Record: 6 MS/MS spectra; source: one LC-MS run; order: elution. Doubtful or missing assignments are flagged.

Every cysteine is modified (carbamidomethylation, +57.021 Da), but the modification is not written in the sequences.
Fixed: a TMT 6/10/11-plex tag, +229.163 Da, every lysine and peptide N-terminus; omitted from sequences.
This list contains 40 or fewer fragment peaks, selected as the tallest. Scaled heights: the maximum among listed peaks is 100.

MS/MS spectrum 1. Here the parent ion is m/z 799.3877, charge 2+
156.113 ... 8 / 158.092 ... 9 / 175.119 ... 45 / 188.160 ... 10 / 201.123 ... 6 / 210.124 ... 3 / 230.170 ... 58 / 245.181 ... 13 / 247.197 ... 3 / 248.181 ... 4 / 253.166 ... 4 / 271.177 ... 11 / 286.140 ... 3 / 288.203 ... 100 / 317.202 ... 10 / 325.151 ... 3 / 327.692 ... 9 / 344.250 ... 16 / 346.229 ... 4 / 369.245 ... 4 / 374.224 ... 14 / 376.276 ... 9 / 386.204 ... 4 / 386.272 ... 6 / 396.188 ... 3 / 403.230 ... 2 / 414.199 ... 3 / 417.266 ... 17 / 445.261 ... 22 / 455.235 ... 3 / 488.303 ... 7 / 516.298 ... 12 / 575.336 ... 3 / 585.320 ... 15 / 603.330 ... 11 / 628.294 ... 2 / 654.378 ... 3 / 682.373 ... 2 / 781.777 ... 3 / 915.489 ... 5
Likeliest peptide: SGAAS[+79.9663]PTGSAVDIR - 95%
Ion assignments: 158.092 y1-NH3, 175.119 y1, 230.170 whole tag, 271.177 y2-NH3, 286.140 int AVD, 288.203 y2, 317.202 b1, 346.229 a2, 374.224 b2, 386.204 y3-NH3, 403.230 y3, 414.199 int PTGSA, 417.266 a3, 445.261 b3, 488.303 a4, 516.298 b4, 585.320 b5-H3PO4, 682.373 b6-H3PO4, 915.489 y9

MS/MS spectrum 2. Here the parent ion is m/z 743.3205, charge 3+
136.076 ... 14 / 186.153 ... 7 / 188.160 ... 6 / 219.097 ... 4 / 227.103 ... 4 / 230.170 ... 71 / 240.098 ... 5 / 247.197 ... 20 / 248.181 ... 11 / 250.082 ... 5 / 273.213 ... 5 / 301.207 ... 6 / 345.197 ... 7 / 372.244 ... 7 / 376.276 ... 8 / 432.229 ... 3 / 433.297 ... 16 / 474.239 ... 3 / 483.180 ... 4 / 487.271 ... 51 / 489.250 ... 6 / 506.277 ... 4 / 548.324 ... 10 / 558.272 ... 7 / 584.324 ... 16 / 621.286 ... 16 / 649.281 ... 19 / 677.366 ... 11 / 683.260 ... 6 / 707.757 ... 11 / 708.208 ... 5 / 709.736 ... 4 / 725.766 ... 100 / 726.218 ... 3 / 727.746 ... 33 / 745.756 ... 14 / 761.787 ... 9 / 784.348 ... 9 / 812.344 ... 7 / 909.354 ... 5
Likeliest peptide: DSGCYES[+79.9663]SENLEN[+0.9840]GK - 75%
Ion assignments: 136.076 imm Y, 230.170 whole tag, 345.197 b1, 376.276 y1, 432.229 b2, 433.297 y2, 489.250 b3, 548.324 y3, 621.286 a4, 649.281 b4, 677.366 y4, 784.348 a5, 812.344 b5

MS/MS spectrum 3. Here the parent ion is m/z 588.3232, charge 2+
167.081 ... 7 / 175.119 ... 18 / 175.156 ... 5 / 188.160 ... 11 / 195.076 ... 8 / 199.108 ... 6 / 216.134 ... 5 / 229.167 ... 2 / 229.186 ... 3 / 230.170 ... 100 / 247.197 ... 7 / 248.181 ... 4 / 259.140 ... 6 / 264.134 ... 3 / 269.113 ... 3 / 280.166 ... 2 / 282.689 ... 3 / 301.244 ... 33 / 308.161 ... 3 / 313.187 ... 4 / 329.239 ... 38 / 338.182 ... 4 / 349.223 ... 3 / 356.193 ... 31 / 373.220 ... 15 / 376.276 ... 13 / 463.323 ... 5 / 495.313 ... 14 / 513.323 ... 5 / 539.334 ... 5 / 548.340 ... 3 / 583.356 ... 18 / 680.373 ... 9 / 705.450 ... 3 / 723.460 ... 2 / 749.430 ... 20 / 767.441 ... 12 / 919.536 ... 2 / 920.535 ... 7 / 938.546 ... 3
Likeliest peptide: VPS[+79.9663]PLPTR - 99%
Ion assignments: 175.119 y1, 199.108 int PT, 230.170 whole tag, 259.140 y2-NH3, 301.244 a1, 329.239 b1, 356.193 y3-NH3, 373.220 y3, 495.313 b3-H3PO4, 539.334 parent-H3PO4++, 583.356 y5, 705.450 b5-H3PO4, 749.430 y7-H3PO4

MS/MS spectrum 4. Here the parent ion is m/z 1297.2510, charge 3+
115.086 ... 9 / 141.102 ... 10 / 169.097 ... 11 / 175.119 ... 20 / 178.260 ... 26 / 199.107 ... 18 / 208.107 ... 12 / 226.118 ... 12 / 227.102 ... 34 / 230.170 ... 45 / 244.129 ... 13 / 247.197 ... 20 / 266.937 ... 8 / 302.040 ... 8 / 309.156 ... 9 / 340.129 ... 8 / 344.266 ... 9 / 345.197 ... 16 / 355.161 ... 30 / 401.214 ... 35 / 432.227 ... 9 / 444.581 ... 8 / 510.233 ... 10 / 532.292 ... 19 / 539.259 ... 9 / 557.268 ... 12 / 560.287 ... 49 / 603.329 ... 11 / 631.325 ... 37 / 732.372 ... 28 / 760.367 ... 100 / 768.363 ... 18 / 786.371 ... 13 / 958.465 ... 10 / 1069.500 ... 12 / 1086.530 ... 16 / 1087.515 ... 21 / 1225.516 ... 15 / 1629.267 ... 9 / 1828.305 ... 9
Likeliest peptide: DSQAEPTQPEQAAEAPAEGGPQTNQLETGASS[+79.9663]PER isolated at M+2 - 75% or DSQAEPTQPEQAAEAPAEGGPQTNQLETGAS[+79.9663]SPER isolated at M+2 - 15%
Ion assignments (best match): 141.102 int AP-CO, 169.097 int AP, 175.119 y1, 199.107 int PT, 226.118 int QP, 227.102 int EP, 230.170 whole tag, 345.197 b1, 355.161 int QPE, 401.214 y3, 432.227 b2, 532.292 a3, 557.268 y5-H3PO4, 560.287 b3, 603.329 a4, 631.325 b4, 732.372 a5, 760.367 b5, 786.371 y8-H3PO4, 958.465 b7, 1069.500 b8-NH3, 1086.530 b8

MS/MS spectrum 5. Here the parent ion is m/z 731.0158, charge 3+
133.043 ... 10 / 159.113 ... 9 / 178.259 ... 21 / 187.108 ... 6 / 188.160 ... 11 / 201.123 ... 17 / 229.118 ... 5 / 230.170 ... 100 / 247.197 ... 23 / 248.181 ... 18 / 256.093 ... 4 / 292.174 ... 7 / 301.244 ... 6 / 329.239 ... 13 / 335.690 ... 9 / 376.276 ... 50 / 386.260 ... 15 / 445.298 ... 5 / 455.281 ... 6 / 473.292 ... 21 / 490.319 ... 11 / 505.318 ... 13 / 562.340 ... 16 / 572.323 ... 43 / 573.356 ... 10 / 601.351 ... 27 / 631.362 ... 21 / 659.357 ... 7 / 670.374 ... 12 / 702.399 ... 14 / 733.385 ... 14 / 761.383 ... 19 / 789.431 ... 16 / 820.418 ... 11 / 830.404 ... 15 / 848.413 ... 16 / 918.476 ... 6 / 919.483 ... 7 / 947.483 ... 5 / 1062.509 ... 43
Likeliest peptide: VGSQCSVDLESAS[+79.9663]GEK - 98%
Ion assignments: 133.043 imm C(cam), 159.113 int SV-CO, 187.108 int SV, 201.123 int DL-CO, 229.118 int DL, 230.170 whole tag, 301.244 a1, 329.239 b1, 376.276 y1, 386.260 b2, 445.298 a3, 455.281 b3-H2O, 473.292 b3, 505.318 y2, 562.340 y3, 573.356 a4, 601.351 b4, 631.362 y4-H3PO4, 702.399 y5-H3PO4, 733.385 a5, 761.383 b5, 789.431 y6-H3PO4, 820.418 a6, 830.404 b6-H2O, 848.413 b6, 918.476 y7-H3PO4, 919.483 a7, 947.483 b7, 1062.509 b8

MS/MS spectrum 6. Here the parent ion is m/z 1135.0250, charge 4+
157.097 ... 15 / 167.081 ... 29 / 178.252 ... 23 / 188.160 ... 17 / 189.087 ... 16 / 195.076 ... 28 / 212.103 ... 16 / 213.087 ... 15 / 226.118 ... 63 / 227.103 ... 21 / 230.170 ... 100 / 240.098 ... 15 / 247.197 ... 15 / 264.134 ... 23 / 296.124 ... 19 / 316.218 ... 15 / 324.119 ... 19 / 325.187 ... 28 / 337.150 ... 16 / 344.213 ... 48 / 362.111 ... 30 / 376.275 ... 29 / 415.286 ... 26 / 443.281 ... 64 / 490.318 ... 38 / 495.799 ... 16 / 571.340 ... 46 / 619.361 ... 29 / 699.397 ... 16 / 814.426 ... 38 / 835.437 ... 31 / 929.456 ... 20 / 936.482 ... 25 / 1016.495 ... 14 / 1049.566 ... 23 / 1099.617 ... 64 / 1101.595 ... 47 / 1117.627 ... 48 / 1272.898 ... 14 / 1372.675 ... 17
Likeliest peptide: NVQQDN[+0.9840]SEAGT[+79.9663]QPQVQTDAQQTSQSPPSPELTSEENK - 75% or NVQQDNSEAGTQPQVQTDAQQTSQSPPS[+79.9663]PELTSEENK isolated at M+1 - 5%
Ion assignments (best match): 230.170 whole tag, 316.218 a1, 325.187 int PQV, 344.213 b1, 376.275 y1, 415.286 a2, 443.281 b2, 490.318 y2, 571.340 b3, 619.361 y3, 699.397 b4, 814.426 b5, 835.437 y5, 929.456 b6, 936.482 y6, 1049.566 y7

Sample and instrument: Taxonomy: Homo sapiens. Sample conditions: strain: SGBS; material: preadipocyte cells; extract: TiO2-enriched phosphopeptides; multiplexed conditions: control and GPR146 knockdown, 3 replicates each. The digestion used trypsin. The spectra come from Orbitrap Fusion Lumos, and fragmentation was by HCD.